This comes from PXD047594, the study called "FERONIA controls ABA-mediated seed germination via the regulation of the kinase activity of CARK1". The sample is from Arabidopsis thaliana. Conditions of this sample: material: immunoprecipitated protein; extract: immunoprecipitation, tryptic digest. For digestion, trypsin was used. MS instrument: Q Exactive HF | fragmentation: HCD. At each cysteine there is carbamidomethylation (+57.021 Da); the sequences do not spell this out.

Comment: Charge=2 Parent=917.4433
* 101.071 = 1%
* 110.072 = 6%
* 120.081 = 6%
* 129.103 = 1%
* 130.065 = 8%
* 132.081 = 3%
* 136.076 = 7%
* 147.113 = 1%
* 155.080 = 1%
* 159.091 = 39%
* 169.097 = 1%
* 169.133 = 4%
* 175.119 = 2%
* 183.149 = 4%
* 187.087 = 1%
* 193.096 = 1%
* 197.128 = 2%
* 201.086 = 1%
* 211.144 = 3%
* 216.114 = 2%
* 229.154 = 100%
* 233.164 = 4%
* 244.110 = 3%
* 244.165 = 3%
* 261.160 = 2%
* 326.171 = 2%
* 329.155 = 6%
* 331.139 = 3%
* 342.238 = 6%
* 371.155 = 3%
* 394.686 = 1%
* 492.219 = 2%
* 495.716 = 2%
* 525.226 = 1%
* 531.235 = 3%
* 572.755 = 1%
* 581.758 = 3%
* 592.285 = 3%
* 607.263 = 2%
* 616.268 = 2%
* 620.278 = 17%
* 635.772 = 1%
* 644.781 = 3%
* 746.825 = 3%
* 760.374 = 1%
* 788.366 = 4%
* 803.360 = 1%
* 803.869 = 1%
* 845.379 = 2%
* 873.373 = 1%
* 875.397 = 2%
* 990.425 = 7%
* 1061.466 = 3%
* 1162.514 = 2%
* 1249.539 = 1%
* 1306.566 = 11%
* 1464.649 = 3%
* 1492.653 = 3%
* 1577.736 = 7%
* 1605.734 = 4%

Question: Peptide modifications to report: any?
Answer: No, none to report.

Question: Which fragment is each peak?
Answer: y2 = 229.15, y3 = 342.24, b3 = 329.16, b4 = 492.22, b5 = 620.28, b7 = 788.37, b8 = 875.40, b9 = 990.43, b9(2+) = 495.72, b10 = 1061.47, b10(2+) = 531.24, b11 = 1162.51, b11(2+) = 581.76, b12 = 1249.54, b13 = 1306.57, b14 = 1492.65, b14(2+) = 746.83, b15 = 1605.73, b15(2+) = 803.36, y2-H2O = 211.14, b11-H2O(2+) = 572.76, b12-H2O(2+) = 616.27, b13-H2O(2+) = 644.78, a5 = 592.29, a7 = 760.37, a14 = 1464.65, a15 = 1577.74, int(PA) = 169.10, int(GW-CO) = 216.11, int(GW) = 244.11, int(SGW) = 331.14, int(PASD) = 371.16, imm. Q = 101.07, imm. Y = 136.08, imm. W = 159.09

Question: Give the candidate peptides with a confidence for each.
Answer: RGDYQPASDATSGWLPL (0.99)

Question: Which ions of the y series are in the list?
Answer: y2 and y3.

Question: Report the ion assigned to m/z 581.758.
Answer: You are looking at b11(2+) at m/z 581.758, which corresponds to the first 11 residues (RGDYQPASDAT), charge 2+.

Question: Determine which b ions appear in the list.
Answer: b3, b4, b5, b7, b8, b9, b10, b11, b12, b13, b14 and b15.

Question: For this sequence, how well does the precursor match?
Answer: The error is +1.5 ppm relative to the theoretical m/z of 917.4419.